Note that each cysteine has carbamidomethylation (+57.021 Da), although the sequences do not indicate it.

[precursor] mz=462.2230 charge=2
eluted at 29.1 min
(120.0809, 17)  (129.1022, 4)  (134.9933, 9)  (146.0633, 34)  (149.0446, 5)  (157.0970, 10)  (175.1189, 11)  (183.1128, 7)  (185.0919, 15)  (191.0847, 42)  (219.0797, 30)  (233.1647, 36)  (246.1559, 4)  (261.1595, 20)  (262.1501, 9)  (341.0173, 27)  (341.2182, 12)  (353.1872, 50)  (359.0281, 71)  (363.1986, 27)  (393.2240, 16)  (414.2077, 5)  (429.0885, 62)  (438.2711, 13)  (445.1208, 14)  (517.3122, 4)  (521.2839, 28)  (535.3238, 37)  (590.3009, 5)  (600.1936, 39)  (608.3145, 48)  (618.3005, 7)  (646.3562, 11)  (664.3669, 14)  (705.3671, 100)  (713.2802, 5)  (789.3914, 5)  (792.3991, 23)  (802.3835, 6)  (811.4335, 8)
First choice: MSPSQFAR [0.99]
Modifications: none
Theoretical neutral mass: 922.4331 Da
Share of listed intensity explained: 45%
Backbone bonds with an ion: 7 of 7
Protein's organism: Homo sapiens
Residues whose order the peaks leave open: none
Peak labels: {"y6+": 705.3671, "y6++": 353.1872, "y5+": 608.3145, "a2+": 191.0847, "b2+": 219.0797, "y4+": 521.2839, "y7+": 792.3991, "immonium F": 120.0809, "y3+": 393.2240, "internal-SP": 185.0919, "y1+": 175.1189, "internal-SP-CO": 157.0970, "y5-H2O+": 590.3009, "y2+": 246.1559}

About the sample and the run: Sample from Homo sapiens. Enzyme used for proteolysis: trypsin. For these spectra the fragmentation method was HCD.